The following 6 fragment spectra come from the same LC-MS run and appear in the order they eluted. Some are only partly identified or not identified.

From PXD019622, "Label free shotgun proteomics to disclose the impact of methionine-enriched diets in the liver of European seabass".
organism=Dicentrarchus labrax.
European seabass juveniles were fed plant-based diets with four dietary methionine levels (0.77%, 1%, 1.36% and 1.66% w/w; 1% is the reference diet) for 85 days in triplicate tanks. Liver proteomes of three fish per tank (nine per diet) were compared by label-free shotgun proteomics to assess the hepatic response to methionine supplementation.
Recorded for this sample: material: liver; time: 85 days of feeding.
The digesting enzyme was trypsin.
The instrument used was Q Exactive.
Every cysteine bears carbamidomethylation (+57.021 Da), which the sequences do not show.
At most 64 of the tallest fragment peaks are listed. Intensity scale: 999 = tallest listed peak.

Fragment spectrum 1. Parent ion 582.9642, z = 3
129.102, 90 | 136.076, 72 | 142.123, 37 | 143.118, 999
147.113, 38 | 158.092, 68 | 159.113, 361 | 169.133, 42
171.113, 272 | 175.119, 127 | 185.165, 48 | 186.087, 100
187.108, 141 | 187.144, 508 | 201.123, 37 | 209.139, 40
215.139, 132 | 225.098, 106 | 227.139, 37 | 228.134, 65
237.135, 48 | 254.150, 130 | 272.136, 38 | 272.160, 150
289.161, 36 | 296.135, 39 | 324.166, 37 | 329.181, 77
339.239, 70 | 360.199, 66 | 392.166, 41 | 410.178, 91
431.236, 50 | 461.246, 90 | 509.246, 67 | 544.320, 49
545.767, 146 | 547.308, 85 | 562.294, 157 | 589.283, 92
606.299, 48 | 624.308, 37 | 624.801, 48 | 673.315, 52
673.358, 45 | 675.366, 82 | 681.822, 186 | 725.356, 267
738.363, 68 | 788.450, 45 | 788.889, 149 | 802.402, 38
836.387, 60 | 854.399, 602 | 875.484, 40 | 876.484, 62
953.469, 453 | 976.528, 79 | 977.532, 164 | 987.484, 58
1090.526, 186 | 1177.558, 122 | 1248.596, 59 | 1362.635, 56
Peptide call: GITINASHVEYTTANR
Conf.: very strong
Lower-ranked matches: -
Measured neutral mass: 1745.871 Da
Annotation:
immonium Y 136.076
a2 143.118
y1-NH3 158.092
b2 171.113
y1 175.119
NA internal 186.087
IT-CO internal 187.144
HV-CO internal 209.139
IT internal 215.139
SH internal 225.098
IN internal 228.134
HV internal 237.135
b3-H2O 254.150
y2-NH3 272.136
b3 272.160
y2 289.161
ASH internal 296.135
SHV internal 324.166
TIN internal 329.181
y3 360.199
NASH internal 410.178
y4 461.246
y9(2+) 545.767
y5 562.294
y10(2+) 589.283
y11(2+) 624.801
y12-NH3(2+) 673.315
y12(2+) 681.822
y6 725.356
y13(2+) 738.363
y14(2+) 788.889
y7-H2O 836.387
y7 854.399
y8 953.469
y9 1090.526
y10 1177.558
y11 1248.596
y12 1362.635

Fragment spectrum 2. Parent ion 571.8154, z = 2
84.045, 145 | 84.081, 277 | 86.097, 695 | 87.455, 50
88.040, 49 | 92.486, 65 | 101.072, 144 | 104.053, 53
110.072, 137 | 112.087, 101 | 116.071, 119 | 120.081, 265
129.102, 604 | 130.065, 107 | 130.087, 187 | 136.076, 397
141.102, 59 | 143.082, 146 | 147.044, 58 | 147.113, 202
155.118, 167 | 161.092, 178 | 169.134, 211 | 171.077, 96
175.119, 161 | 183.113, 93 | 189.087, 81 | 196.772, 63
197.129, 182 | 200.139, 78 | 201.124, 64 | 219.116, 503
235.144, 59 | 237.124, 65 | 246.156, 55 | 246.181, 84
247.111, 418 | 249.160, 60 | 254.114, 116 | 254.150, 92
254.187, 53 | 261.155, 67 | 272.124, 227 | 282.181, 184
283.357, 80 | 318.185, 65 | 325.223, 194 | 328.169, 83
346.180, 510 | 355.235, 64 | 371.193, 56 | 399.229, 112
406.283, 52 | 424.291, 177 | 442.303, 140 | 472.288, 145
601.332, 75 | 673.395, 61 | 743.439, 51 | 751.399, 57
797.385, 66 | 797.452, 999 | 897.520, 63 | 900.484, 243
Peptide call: M(+15.99)VVPVESPLR
Conf.: very strong
Lower-ranked matches: -
Measured neutral mass: 1141.616 Da
Annotation:
immonium E-H2O 84.045
immonium L/I 86.097
immonium M 104.053
immonium R-NH3 112.087
y1 175.119
b2-CH4SO 183.113
a2 219.116
b2 247.111
b3-CH4SO 282.181
a3 318.185
b3-H2O 328.169
b3 346.180
y7(2+) 399.229
y4 472.288
y5 601.332
y7 797.452

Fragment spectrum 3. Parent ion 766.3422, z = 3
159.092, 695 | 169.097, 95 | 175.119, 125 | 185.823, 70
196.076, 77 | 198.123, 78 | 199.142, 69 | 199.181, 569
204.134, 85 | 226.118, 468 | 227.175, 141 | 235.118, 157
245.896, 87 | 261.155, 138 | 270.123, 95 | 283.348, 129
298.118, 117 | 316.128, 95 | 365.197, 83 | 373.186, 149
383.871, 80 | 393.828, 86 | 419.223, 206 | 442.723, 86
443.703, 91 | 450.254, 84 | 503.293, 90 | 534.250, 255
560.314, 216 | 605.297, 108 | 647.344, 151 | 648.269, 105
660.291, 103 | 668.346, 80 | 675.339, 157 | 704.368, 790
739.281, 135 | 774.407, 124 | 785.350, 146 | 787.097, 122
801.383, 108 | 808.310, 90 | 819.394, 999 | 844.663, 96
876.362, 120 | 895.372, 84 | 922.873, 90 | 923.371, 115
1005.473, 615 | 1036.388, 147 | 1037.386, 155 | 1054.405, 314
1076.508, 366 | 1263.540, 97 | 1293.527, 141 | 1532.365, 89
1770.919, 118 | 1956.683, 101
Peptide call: EWPHQSECPAAWNGSGAVSAR
Conf.: strong
Lower-ranked matches: -
Measured neutral mass: 2296.005 Da
Annotation:
immonium W 159.092
y1 175.119
b2-H2O 298.118
b2 316.128
y5 503.293
y6 560.314
y7 647.344
b5-H2O 660.291
y8 704.368
PHQSEC internal 739.281
y9-NH3 801.383
b7-H2O 876.362
b8-H2O 1036.388
b8-H2O+i 1037.386
b8 1054.405
b11 1293.527

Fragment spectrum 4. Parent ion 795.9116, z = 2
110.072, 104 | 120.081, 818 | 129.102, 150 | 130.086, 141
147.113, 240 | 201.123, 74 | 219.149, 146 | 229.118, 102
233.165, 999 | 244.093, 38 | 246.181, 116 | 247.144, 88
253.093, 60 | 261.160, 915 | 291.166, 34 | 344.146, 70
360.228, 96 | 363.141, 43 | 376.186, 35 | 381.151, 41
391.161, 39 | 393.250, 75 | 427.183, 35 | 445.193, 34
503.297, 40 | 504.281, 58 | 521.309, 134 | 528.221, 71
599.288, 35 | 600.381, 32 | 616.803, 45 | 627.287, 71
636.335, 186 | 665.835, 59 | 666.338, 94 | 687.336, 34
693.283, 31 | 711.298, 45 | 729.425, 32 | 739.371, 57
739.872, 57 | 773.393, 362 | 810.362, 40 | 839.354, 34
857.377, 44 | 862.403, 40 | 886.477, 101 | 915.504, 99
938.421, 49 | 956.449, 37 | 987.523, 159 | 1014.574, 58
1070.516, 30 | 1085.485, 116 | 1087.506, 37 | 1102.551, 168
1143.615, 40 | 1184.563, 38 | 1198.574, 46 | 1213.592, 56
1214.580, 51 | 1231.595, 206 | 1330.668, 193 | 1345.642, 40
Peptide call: LFVEDTIHDQFVK
Conf.: very strong
Lower-ranked matches: -
Measured neutral mass: 1589.809 Da
Annotation:
immonium H 110.072
immonium F 120.081
y1-H2O 129.102
y1-NH3 130.086
y1 147.113
VE-CO internal 201.123
FV-CO internal 219.149
VE internal 229.118
a2 233.165
DQ internal 244.093
y2 246.181
FV internal 247.144
HD internal 253.093
b2 261.160
VED internal 344.146
b3 360.228
FVE internal 376.186
HDQ internal 381.151
DQF internal 391.161
y3 393.250
VEDT internal 445.193
y4-H2O 503.297
y4-NH3 504.281
y4 521.309
HDQF internal 528.221
y5 636.335
y11(2+) 665.835
y11(2+)+i 666.338
b6-H2O 687.336
y12(2+) 739.371
y12(2+)+i 739.872
y6 773.393
y7 886.477
y8 987.523
b9 1070.516
y9 1102.551
b10 1198.574
y10-H2O 1213.592
y10-NH3 1214.580
y10 1231.595
y11 1330.668
b11 1345.642

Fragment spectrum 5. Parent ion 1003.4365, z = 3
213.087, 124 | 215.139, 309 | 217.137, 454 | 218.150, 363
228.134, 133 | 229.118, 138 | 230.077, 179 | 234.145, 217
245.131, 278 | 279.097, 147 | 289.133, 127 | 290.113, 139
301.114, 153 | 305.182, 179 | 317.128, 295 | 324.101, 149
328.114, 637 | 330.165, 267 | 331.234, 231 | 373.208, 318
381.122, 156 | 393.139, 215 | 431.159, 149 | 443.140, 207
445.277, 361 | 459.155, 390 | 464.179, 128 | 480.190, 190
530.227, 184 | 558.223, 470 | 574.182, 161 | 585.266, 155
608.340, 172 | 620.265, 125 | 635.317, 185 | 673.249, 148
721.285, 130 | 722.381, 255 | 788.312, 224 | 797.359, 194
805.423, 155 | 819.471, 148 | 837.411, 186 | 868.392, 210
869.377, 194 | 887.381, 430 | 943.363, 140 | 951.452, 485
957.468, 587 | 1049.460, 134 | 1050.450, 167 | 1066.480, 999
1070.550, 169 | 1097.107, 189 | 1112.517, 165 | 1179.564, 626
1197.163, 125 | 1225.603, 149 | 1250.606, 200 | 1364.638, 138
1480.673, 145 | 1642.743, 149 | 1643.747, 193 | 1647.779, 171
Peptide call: TLDPDDMVYCGVYDNALDNDNYNLAK
Conf.: very strong
Lower-ranked matches: -
Measured neutral mass: 3007.288 Da
Annotation:
b2 215.139
y2 218.150
DNA internal 301.114
CGV internal 317.128
DPD internal 328.114
b3 330.165
y3 331.234
YCG internal 381.122
YDN internal 393.139
DPDD internal 443.140
y4 445.277
PDDM internal 459.155
YDNA internal 464.179
VYCG internal 480.190
PDDMV internal 558.223
y5 608.340
PDDMVY internal 721.285
y6 722.381
b7 788.312
y7 837.411
b8-H2O 869.377
b8 887.381
y8 951.452
y9-NH3 1049.460
b9 1050.450
y9 1066.480
y10 1179.564
y11 1250.606
y12 1364.638
y14 1642.743
y14+i 1643.747

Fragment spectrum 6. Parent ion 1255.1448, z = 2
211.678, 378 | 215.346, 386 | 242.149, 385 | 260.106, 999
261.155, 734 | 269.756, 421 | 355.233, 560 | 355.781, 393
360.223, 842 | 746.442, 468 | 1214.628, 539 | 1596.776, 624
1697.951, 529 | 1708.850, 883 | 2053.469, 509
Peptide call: MAGLLDLSIDESEEFLSSLVVNK
Conf.: weak
Lower-ranked matches: -
Measured neutral mass: 2508.275 Da
Annotation:
AGL internal 242.149
b3 260.106
y2 261.155
AGLL internal 355.233
y3 360.223
y7 746.442
y15 1708.850